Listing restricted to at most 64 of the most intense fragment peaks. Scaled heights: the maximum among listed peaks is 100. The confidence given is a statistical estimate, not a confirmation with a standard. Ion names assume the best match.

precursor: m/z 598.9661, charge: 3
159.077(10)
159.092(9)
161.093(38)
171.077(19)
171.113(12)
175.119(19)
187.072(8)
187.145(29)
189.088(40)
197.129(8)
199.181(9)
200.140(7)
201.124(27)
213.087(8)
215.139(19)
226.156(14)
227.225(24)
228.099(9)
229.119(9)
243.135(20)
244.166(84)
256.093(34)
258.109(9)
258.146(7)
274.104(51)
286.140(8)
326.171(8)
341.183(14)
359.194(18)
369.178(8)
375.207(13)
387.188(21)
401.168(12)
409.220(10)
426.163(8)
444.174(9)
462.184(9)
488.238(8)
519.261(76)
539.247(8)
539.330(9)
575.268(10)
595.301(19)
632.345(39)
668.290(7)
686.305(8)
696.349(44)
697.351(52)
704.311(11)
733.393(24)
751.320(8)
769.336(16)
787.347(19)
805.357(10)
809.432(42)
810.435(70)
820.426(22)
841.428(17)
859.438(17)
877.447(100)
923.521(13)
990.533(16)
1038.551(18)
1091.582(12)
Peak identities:
m/z 244.166: y2
m/z 375.207: y3
m/z 519.261: y5
m/z 632.345: y6
m/z 733.393: y7
m/z 820.426: y8
m/z 877.447: y9
m/z 990.533: y10
m/z 1091.582: y11
m/z 189.088: b2
m/z 462.184: b5
m/z 575.268: b6
m/z 704.311: b7
m/z 805.357: b8
m/z 226.156: y2-H2O
m/z 859.438: y9-H2O
m/z 171.077: b2-H2O
m/z 258.109: b3-H2O
m/z 444.174: b5-H2O
m/z 686.305: b7-H2O
m/z 787.347: b8-H2O
m/z 161.093: a2
m/z 159.077: GE-CO internal
m/z 171.113: LG internal
m/z 187.072: GE internal
m/z 187.145: TL-CO internal
m/z 197.129: TL-H2O internal
m/z 215.139: TL internal
m/z 243.135: EL internal
m/z 256.093: SGE-H2O internal
m/z 258.146: LGS internal
m/z 274.104: SGE internal
m/z 359.194: TLGS internal
m/z 387.188: SGEL internal
Likeliest peptide: STSGELETLGSTLGSMPK (99%)
PTMs: none
Precursor error: +2.7 ppm
Backbone bonds with an ion: 12 of 17
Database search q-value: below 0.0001
Protein match: Serine/threonine-protein kinase 31 isoform X1 (stk31, A0AC58HF18)
Organism: Danio rerio
Measured neutral mass: 1793.876 Da
Order taken from the database: S1-T2, S3-E5, G14-S15, P17-K18

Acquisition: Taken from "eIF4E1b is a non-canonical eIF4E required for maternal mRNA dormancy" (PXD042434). Origin (species): Danio rerio. The study asks how the germline-specific cap-binding protein eIF4E1b stores and represses maternal mRNAs in zebrafish. Interaction partners were identified by anti-GFP immunoprecipitation with mass spectrometry from oocytes and embryos expressing GFP-tagged eIF4E1b or eIF4E1c, with wild-type lysates as bead controls. TMT proteomics of embryo stages and proteomics of mutant gonads were also performed. Peptides were generated by digestion with trypsin. Fragmentation mode: HCD.